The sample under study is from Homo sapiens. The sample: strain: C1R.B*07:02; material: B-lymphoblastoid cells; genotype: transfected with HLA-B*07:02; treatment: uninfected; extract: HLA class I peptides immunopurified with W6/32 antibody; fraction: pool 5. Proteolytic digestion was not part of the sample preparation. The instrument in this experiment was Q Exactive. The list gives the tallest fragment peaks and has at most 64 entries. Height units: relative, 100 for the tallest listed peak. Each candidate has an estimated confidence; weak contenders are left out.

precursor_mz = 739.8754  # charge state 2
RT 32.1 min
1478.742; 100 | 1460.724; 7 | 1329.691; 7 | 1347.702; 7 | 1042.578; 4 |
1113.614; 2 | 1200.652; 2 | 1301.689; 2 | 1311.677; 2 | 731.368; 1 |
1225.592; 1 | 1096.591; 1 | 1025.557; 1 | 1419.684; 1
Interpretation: RPRAVYAVEASEM
Confidence: 0.90
Chemical formula: C63H103N19O20S; Calculated monoisotopic mass: 1477.7347 Da; Mass error: +1.0 ppm; Source protein: Protein arginine N-methyltransferase 2 (PRMT2, P55345); Residues: 160-172; Organism: Homo sapiens; Neutral mass: 1477.736 Da; Order not fixed by the main ion series: R1-P2, R3-E9
Peak labels:
- precursor-NH3²⁺, 731.368
- b9-NH3, 1025.557
- b9, 1042.578
- b10-NH3, 1096.591
- b10, 1113.614
- b11, 1200.652
- y11, 1225.592
- a12, 1301.689
- b12-H2O, 1311.677
- b12, 1329.691
- precursor, 1478.742